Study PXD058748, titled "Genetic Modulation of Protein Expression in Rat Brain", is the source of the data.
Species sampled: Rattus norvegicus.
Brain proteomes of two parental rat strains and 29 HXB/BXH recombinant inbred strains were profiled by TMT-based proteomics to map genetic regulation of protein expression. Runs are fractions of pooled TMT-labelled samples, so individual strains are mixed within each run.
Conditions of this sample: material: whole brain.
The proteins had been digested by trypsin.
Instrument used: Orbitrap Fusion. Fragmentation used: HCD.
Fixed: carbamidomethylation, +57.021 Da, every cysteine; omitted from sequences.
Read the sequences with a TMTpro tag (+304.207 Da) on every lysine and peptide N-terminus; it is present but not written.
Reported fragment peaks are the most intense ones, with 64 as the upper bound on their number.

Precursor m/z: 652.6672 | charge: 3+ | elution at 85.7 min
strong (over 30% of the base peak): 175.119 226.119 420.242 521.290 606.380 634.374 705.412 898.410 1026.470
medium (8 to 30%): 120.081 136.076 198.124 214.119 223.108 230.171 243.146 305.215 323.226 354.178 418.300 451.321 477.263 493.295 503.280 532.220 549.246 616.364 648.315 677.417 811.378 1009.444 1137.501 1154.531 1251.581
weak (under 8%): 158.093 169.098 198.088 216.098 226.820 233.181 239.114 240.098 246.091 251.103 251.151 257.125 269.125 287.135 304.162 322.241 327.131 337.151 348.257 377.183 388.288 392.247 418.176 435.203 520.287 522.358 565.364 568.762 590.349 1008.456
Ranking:
* DTIAPQQSYVNMER: 99%
Mods: only the fixed ones; Monoisotopic mass: 1954.9743 Da; Mass error: +2.8 ppm; Bond coverage: 13 of 13; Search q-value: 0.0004; Protein match: Protein associated with LIN7 2, MAGUK p55 family member (Pals2, A0A0G2K4N7); Protein positions: 211-224; Protein's organism: Rattus norvegicus; Order not fixed by the main ion series: none
Matched peaks:
Y immonium 136.076
y1-NH3 158.093
internal-AP 169.098
y1 175.119
internal-QS-H2O 198.088
internal-PQ-CO 198.124
internal-VN 214.119
internal-QS 216.098
internal-SY-CO 223.108
internal-PQ 226.119
internal-NM 246.091
internal-SY 251.103
internal-QQ 257.125
y2-NH3 287.135
y2 304.162
tag ion 305.215
internal-PQQ 354.178
internal-YVN 377.183
a1 392.247
y3-NH3 418.176
b1 420.242
y3 435.203
a2 493.295
b2-H2O 503.280
b2 521.290
y4-NH3 532.220
y4 549.246
y9-H2O^2 568.762
a3 606.380
b3-H2O 616.364
b3 634.374
y5 648.315
a4 677.417
b4 705.412
y6 811.378
y7 898.410
y8-H2O 1008.456
y8-NH3 1009.444
y8 1026.470
y9-NH3 1137.501
y9 1154.531
y10 1251.581